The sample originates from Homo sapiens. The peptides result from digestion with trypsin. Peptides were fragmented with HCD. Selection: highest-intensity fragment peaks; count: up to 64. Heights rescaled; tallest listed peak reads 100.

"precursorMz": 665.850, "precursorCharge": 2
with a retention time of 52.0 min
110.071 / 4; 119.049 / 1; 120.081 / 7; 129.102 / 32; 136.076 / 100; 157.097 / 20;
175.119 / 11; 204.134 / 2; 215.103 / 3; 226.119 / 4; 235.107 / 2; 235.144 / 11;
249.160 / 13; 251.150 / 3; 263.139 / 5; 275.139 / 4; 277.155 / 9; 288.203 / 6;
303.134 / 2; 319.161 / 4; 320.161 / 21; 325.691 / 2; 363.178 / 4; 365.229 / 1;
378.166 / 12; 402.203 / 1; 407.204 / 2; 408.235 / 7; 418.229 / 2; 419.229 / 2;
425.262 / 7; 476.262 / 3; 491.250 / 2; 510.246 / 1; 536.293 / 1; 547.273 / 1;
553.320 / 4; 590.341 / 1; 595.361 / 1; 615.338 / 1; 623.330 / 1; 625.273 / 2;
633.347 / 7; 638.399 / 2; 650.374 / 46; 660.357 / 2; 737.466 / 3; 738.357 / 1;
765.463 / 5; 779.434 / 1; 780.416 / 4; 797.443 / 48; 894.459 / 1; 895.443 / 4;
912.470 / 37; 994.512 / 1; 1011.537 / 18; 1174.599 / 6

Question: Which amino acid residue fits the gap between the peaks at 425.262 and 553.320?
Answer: A residue mass of 128.059, that of glutamine (Q), matches the observed gap of 128.058.

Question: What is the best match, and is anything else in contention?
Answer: [Carbamyl]-LYVDFPQHLR
Certainty: 99%

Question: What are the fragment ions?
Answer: 136.076 is immonium Y | 797.443 is y6 | 650.374 is y5 | 912.470 is y7 | 129.102 is a1 | 320.161 is b2 | 157.097 is b1 | 1011.537 is y8 | 378.166 is internal YVD | 175.119 is y1 | 235.144 is internal YV-28 | 120.081 is immonium F | 633.347 is y5-17 | 425.262 is y3 | 408.235 is y3-17 | 288.203 is y2 | 1174.599 is y9 | 263.139 is internal YV | 553.320 is y4 | 780.416 is y6-17 | 363.178 is internal PQH | 110.071 is immonium H | 895.443 is y7-17 | 226.119 is internal PQ | 215.103 is internal VD | 251.150 is internal HL | 476.262 is internal PQHL | 419.229 is b3 | 325.691 is y5^2 | 510.246 is internal FPQH | 994.512 is y8-17 | 536.293 is y4-17 | 894.459 is y7-18

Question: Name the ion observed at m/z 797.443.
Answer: The peak at m/z 797.443 is the ion y6, which here means the last 6 residues (FPQHLR), charge 1+.

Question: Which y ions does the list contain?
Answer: y1, y2, y3, y4, y5, y6, y7, y8 and y9.

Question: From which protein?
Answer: Signal transducer and activator of transcription 6 (STAT6, P42226), residues 18 to 27.

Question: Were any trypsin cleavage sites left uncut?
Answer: None.